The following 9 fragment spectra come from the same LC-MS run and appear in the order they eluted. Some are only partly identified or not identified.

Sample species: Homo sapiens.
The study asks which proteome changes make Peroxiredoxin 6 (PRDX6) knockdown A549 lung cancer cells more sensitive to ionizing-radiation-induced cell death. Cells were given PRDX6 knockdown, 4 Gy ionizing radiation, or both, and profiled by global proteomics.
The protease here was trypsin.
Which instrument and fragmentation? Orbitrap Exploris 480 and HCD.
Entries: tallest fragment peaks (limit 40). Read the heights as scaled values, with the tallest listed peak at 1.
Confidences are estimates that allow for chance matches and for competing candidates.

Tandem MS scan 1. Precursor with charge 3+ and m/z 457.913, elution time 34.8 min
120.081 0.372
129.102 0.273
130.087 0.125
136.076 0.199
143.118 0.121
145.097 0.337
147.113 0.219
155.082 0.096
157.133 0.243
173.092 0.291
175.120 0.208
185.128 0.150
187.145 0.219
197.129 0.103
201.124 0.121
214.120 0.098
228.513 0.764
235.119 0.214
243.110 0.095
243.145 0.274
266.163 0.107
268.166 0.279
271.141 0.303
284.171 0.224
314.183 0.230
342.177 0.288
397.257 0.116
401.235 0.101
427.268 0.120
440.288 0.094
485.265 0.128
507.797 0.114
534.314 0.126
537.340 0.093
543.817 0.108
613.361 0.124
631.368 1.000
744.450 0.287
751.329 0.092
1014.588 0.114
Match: KGM[+15.9949]LKGLGDMFR via the M+3 peak
Estimated confidence: 0.25
Also possible: KKQQWEIM[+15.9949]HK (prob. 0.10); something else (prob. 0.65)
More than one peptide fits the precursor and some of the fragments.
What each peak is for the first candidate: {"y1": 175.12, "b6": 631.37, "b7": 744.45, "b8^2": 401.24, "b6-18": 613.36, "imm. F": 120.08}

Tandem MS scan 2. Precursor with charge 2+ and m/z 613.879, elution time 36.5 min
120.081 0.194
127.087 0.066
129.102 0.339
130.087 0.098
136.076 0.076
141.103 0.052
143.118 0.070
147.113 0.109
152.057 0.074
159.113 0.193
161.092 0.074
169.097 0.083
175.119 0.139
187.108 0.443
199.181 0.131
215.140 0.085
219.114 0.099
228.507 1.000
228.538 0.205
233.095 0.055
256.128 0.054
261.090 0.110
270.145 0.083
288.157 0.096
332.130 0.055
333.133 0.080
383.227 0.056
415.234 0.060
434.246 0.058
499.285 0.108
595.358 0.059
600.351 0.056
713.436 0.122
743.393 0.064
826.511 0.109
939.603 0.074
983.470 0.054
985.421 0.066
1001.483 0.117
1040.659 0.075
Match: SVTLLIK[+57.0215]GPNK
Estimated confidence: 0.70
Also possible: something else (prob. 0.30)
What each peak is: {"y1": 147.11, "y4": 415.23, "y5": 600.35, "y6": 713.44, "y7": 826.51, "y8": 939.60, "y9": 1040.66, "b2": 187.11, "b3": 288.16, "y1-18": 129.10, "y1-17": 130.09, "b2-18": 169.10, "b3-18": 270.15, "b4-18": 383.23, "a2": 159.11}

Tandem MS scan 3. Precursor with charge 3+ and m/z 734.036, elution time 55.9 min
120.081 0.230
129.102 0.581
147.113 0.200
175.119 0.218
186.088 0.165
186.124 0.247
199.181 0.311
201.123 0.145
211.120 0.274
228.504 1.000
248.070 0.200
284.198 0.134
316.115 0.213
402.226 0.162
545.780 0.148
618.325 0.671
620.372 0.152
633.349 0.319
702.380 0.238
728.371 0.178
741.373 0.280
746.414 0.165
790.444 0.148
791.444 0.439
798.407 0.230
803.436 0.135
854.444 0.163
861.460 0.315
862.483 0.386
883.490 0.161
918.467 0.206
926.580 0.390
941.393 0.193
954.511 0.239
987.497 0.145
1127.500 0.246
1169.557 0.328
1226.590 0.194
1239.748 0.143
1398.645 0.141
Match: ARPFPDGLAEDIDK[+57.0215]GEVSAR
Estimated confidence: 0.30
Also possible: something else (prob. 0.70)
What each peak is: {"y1": 175.12, "y6": 618.33, "y7": 803.44, "y7^2": 402.23, "y8": 918.47, "b7": 741.37, "b8": 854.44, "b11": 1169.56, "b2-17": 211.12, "precursor-17^3": 728.37, "internal AED": 316.12, "imm. F": 120.08}

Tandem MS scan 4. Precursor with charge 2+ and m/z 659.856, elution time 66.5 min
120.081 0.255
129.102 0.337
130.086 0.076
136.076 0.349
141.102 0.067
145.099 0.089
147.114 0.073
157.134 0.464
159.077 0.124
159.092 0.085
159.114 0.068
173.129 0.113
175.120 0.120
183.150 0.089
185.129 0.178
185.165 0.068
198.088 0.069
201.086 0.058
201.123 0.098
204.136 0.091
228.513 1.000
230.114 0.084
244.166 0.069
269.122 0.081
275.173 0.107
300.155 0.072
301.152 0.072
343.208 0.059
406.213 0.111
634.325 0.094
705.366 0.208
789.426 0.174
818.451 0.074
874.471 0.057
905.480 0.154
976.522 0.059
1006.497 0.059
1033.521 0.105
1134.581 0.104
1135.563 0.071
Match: AITGASLADIM[+57.0215]AK
Estimated confidence: 0.55
Also possible: something else (prob. 0.45)
What each peak is: {"y1": 147.11, "y3": 406.21, "y5": 634.33, "y6": 705.37, "y7": 818.45, "y8": 905.48, "y9": 976.52, "y11": 1134.58, "b2": 185.13, "y1-18": 129.10, "y1-17": 130.09, "y2-17": 201.12, "a2": 157.13, "internal TGA": 230.11, "internal LAD": 300.16}

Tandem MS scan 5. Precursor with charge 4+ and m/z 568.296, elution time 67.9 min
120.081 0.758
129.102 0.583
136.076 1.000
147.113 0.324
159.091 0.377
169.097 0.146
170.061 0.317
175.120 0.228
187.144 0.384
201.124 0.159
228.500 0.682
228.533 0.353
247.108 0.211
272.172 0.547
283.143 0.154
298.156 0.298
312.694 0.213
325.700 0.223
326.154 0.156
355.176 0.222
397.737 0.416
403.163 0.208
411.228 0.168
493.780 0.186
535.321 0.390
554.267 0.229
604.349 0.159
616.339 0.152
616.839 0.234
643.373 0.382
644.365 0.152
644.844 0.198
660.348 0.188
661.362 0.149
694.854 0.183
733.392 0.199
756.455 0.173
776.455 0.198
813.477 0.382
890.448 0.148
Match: WKPPMIDNPSYQGIWK[+57.0215]PR
Estimated confidence: 0.40
Also possible: something else (prob. 0.60)
What each peak is: {"y1": 175.12, "y2": 272.17, "y4": 643.37, "y5": 756.46, "y6": 813.48, "y10^2": 644.84, "b2-17": 298.16, "internal PPM": 326.15, "internal PPMID": 554.27, "imm. Y": 136.08, "imm. W": 159.09}

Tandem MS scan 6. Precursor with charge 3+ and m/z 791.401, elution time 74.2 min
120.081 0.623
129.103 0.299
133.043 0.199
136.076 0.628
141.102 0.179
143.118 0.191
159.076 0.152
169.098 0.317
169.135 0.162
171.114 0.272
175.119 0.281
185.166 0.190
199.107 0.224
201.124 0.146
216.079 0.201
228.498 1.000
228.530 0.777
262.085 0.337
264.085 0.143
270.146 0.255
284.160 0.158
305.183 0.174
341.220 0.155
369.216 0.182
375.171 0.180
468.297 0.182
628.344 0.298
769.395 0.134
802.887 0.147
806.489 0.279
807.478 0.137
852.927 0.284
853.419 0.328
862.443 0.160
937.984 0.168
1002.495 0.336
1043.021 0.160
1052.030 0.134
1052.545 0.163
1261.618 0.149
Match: no reliable match

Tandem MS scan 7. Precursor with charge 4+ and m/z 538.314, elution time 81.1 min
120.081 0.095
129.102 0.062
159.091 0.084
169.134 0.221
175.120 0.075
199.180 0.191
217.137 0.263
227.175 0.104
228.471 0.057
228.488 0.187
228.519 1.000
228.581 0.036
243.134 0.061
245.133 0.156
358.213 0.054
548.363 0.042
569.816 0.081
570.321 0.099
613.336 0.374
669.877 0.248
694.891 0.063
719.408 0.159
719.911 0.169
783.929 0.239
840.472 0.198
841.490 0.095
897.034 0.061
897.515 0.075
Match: LMLLLEVISGERLPK[+57.0215]PER
Estimated confidence: 0.40
Also possible: LMLLLEVISGERLPKPE[+57.0215]R (prob. 0.15); LMLLLEVISGE[+57.0215]RLPKPER (prob. 0.15); something else (prob. 0.30)
Too few site-determining ions to place the modification firmly.
What each peak is for the first candidate: {"y1": 175.12, "y9^2": 569.82, "y10^2": 613.34, "y11^2": 669.88, "y12^2": 719.41, "y13^2": 783.93, "y14^2": 840.47, "b2": 245.13, "b3": 358.21, "a2": 217.14, "internal LL-28": 199.18, "internal LL": 227.18, "internal LE": 243.13, "y9^2+i": 570.32, "y12^2+i": 719.91}

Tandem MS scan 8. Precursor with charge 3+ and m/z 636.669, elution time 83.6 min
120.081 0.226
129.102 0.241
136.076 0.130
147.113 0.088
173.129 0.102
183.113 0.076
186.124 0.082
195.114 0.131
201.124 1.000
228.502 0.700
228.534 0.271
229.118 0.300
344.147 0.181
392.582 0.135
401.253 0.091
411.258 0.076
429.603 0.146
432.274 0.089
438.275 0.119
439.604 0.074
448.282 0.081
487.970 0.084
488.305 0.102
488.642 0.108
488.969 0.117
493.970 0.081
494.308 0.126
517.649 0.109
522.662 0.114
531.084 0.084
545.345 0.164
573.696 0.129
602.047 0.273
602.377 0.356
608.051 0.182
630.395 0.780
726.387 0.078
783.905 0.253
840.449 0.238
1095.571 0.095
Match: DLLDDLKSELTGK[+57.0215]FEK
Estimated confidence: 0.20
Also possible: DLLDDLKSE[+57.0215]LTGKFEK (prob. 0.10); DLLDDLKSELTGKFE[+57.0215]K (prob. 0.05); something else (prob. 0.65)
Too few site-determining ions to place the modification firmly.
What each peak is for the first candidate: {"y1": 147.11, "y9": 1095.57, "y12^2": 726.39, "y13^2": 783.91, "y14^2": 840.45, "b2": 229.12, "y1-18": 129.10, "a2": 201.12, "internal LDD": 344.15, "imm. F": 120.08}

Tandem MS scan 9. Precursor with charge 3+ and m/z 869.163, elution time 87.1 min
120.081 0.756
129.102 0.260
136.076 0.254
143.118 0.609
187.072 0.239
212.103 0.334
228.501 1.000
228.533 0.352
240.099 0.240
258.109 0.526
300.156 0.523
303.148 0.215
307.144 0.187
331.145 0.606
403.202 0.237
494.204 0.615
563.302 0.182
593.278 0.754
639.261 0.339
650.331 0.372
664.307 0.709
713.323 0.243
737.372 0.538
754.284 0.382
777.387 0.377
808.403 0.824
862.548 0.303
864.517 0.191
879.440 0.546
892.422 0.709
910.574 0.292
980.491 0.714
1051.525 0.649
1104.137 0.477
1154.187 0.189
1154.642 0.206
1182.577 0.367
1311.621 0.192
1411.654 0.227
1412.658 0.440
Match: GELVGGLDIVKELKEN[+0.9840]GELLPILR
Estimated confidence: 0.55
Also possible: something else (prob. 0.45)
What each peak is: {"y8": 910.57, "y10": 1154.64, "y20^2": 1104.14, "b2": 187.07, "b3": 300.16}